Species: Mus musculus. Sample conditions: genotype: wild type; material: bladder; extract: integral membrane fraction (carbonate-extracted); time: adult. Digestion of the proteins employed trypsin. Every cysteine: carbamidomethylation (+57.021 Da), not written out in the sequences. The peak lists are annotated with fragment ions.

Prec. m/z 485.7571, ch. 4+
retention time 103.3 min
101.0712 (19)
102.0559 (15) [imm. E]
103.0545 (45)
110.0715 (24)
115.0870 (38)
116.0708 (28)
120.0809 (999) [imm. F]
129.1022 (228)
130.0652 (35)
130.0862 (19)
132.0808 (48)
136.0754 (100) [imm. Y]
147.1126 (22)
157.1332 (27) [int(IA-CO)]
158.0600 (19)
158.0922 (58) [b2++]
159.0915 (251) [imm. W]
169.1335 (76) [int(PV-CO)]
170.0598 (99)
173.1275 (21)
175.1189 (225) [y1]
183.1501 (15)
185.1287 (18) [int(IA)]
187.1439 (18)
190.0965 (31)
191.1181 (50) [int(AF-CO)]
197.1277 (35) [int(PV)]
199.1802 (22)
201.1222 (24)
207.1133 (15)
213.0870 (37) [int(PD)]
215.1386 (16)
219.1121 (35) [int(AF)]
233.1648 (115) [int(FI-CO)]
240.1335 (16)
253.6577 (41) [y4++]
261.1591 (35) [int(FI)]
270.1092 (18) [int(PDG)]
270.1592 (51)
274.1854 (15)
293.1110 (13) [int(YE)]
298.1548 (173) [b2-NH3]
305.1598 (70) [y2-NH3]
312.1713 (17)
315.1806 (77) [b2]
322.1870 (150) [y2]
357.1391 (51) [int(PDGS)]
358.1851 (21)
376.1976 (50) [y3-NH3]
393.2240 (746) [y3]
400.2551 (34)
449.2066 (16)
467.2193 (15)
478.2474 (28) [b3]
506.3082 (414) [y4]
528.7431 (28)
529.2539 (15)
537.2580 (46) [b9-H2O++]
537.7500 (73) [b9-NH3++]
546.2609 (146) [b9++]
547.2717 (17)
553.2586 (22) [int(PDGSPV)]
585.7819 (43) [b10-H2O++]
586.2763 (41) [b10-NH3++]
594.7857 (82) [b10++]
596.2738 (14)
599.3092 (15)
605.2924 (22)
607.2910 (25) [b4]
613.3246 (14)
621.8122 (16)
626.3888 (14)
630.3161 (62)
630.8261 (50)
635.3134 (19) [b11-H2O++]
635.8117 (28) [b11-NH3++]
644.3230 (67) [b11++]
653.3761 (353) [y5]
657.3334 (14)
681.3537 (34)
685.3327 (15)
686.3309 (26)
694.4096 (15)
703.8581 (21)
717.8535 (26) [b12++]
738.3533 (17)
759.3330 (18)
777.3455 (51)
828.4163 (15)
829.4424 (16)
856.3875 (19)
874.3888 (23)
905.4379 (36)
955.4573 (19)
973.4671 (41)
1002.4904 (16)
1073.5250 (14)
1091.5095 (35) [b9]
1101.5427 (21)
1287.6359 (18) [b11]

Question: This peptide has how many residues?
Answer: 16 residues long.

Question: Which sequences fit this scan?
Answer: WKYEKPDGSPVFIAFR, probability 0.99

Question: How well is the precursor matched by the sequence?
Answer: The error is 0.0 ppm, given a calculated m/z of 485.7571.

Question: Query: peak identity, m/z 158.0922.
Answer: m/z: 158.0922 | Ion: b2++ | Description: the first 2 residues (WK), charge 2+

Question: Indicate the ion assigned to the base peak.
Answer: m/z 120.0809 corresponds to imm. F, i.e. the immonium ion of phenylalanine.

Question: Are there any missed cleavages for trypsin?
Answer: 1: after K2.